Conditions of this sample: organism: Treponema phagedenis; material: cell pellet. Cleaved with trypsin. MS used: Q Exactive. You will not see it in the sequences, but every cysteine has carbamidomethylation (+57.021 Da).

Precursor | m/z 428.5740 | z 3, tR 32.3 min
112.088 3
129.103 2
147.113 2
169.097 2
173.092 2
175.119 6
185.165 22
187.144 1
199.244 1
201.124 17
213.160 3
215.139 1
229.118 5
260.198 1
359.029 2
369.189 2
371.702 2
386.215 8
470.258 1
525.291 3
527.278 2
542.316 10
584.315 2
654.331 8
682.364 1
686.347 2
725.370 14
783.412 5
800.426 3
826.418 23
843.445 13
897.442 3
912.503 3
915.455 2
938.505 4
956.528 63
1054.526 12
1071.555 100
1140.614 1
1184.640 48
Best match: VLDITAERPNR - 99%
Calculated mass: 1282.6993 Da
Mass error: +0.6 ppm
Share of listed intensity explained: 92%
Backbone bonds with an ion: 7 of 10
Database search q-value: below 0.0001
Neutral mass: 1282.700 Da
Peak assignments: {"imm R-NH3": 112.088, "int. TA": 173.092, "y(1)": 175.119, "a(2)": 185.165, "int. IT-CO": 187.144, "int. LD-CO": 201.124, "b(2)": 213.160, "int. IT": 215.139, "int. LD": 229.118, "y(3)-NH3": 369.189, "y(6)^2": 371.702, "y(3)": 386.215, "y(8)-NH3^2": 470.258, "y(4)-NH3": 525.291, "y(9)-H2O^2": 527.278, "b(5)": 542.316, "y(10)-NH3^2": 584.315, "y(5)-NH3": 654.331, "y(6)-NH3": 725.370, "y(7)-NH3": 826.418, "y(7)": 843.445, "y(8)": 956.528, "y(9)-NH3": 1054.526, "y(9)": 1071.555, "y(10)": 1184.640}